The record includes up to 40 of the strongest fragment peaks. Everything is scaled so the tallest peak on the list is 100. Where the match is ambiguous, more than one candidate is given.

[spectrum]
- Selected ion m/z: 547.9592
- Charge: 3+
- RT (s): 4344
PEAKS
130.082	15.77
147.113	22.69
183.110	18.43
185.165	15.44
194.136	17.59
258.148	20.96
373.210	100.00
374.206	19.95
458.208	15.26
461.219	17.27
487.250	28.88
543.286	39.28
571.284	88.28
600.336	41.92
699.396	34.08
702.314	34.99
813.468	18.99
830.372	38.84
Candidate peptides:
  DREGIMQLVINPEK (0.99)
Theoretical neutral mass: 1640.8556 Da
Explained intensity: 79%
Organism: Streptococcus pneumoniae
Stretches of unproven order: D1-G4, P12-E13
Assigned peaks:
147.11 → y1
258.15 → y2-H2O
373.21 → y3
458.21 → b4
487.25 → y4
543.29 → a5
571.28 → b5
600.34 → y5
699.40 → y6
702.31 → b6
830.37 → b7

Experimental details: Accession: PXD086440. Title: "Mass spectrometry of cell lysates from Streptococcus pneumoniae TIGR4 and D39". Organisms in this study: Streptococcus pneumoniae TIGR4 and Streptococcus pneumoniae D39. Digestion protease: trypsin. The experiment used Q Exactive HF as its mass spectrometer.